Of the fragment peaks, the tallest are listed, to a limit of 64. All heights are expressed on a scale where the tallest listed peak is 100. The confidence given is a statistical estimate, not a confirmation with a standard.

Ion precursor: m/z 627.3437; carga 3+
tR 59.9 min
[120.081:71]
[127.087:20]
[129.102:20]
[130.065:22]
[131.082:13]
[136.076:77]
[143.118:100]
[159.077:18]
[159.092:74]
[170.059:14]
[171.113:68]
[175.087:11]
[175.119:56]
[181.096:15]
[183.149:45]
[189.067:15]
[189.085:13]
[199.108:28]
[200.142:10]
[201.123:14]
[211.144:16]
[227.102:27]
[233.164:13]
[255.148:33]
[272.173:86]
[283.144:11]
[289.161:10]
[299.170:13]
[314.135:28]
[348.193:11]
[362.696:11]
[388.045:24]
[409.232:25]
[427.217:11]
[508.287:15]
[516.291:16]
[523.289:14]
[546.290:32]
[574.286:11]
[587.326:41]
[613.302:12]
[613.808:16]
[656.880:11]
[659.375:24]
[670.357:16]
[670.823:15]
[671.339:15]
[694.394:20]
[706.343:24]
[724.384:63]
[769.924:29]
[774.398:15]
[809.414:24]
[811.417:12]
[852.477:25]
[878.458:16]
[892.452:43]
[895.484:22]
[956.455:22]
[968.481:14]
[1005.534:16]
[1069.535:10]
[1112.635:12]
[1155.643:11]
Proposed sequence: GLQPESLFIK(carb)HAQVNR
Posterior probability: 70%
Fragment ions: 143.118 -> a2; 120.081 -> immonium F; 171.113 -> b2; 724.384 -> y6; 175.119 -> y1; 587.326 -> y5; 314.135 -> PES internal; 895.484 -> y7; 516.291 -> y4; 878.458 -> y7-NH3; 299.170 -> b3; 574.286 -> PESLF internal; 362.696 -> y6++; 427.217 -> PESL internal; 348.193 -> SLF internal; 1155.643 -> y9; 289.161 -> y2

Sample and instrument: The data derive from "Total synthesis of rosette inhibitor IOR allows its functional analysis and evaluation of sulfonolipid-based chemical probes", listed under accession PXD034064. Photoaffinity probe (7.5 µM) labelling with UV crosslinking, then click chemistry to biotin-TAMRA. Streptavidin enrichment with on-bead trypsin/Lys-C digestion, or in-gel digestion. Nano-LC on a 50 cm C18 column, DDA on Q Exactive Plus/HF. Cleavage enzyme: trypsin.